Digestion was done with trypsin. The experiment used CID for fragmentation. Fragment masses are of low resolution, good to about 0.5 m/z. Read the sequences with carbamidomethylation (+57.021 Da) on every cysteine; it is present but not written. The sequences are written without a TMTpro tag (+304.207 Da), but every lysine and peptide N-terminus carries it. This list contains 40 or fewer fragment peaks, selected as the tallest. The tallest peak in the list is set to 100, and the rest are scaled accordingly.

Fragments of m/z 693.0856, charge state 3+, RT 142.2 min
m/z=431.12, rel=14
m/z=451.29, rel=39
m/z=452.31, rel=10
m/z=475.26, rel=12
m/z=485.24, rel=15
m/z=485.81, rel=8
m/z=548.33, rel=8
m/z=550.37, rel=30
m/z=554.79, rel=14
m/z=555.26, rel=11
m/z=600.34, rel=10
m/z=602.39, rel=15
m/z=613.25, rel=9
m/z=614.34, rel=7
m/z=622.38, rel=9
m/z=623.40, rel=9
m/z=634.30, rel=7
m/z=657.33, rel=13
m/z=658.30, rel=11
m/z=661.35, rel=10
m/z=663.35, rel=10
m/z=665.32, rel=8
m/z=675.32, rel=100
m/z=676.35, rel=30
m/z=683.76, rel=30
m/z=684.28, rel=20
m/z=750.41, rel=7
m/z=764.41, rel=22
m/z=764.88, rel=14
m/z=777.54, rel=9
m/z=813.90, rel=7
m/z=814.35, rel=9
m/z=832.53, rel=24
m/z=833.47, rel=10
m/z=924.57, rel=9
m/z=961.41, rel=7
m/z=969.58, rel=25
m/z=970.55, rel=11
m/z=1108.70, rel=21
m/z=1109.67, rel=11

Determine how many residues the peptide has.
13 residues long.

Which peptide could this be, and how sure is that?
FLGPLHPSFNLVK (prob. 0.99)

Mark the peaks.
{"y1": 451.29, "b6^2": 485.24, "y2": 550.37, "y7^2": 554.79, "b3": 622.38, "y8^2": 623.40, "y3": 663.35, "b11^2": 764.41, "y4": 777.54, "b5": 832.53, "b5 iso1": 833.47, "y5": 924.57, "b6": 969.58, "b6 iso1": 970.55, "y7": 1108.70, "y7 iso1": 1109.67}

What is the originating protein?
Patatin-like phospholipase domain-containing protein 2 (PNPLA2, Q96AD5), residues 80 to 92.

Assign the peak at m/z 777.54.
The identity of the m/z 777.54 peak is y4: the last 4 residues (NLVK), charge 1+.

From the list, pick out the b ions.
b3, b5, b6 and b11.

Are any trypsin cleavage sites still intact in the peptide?
Count: 0.